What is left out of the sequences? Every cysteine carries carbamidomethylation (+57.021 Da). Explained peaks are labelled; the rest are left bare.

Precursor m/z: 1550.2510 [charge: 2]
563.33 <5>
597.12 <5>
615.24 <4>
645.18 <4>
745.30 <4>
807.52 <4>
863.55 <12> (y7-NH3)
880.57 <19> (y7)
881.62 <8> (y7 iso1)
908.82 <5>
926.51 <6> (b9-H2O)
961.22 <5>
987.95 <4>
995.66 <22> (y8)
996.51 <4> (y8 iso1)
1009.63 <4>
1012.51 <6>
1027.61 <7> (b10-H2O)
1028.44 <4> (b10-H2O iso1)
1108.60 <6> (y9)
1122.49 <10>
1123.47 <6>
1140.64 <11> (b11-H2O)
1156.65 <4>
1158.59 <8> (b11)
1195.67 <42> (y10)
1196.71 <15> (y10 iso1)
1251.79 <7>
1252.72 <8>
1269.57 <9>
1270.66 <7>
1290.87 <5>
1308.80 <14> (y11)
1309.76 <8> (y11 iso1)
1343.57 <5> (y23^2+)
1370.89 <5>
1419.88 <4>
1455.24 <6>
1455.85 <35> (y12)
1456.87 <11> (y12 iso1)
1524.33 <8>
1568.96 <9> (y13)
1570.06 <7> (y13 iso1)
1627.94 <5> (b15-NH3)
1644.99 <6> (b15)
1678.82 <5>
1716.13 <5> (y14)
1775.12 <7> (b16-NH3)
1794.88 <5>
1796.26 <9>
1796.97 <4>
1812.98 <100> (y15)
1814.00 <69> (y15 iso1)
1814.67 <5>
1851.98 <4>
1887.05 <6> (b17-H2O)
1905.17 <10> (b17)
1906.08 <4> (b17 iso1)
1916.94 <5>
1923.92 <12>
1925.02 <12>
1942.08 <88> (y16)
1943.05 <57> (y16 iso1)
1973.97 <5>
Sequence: GNQDSISLETIEPFLFLSIDQENGNYR - firm
Chemical formula: C136H207N35O48; Monoisotopic mass: 3098.4833 Da; Precursor mass error: +1.3 ppm; Bond coverage: 11 of 26; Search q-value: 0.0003; Taxon: Bacillus subtilis; Stretches of unproven order: G1-D4, S5-I11, Q21-R27

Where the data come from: The sample was sourced from Bacillus subtilis subsp. subtilis str. 168. Conditions of this sample: strain: 168 trp+; material: cells; extract: trypsin digest; method: LTQ Orbitrap Elite, CID. The digesting enzyme was trypsin. MS2 fragmentation method: CID. Low-resolution MS/MS; allow 0.5 m/z on fragment masses.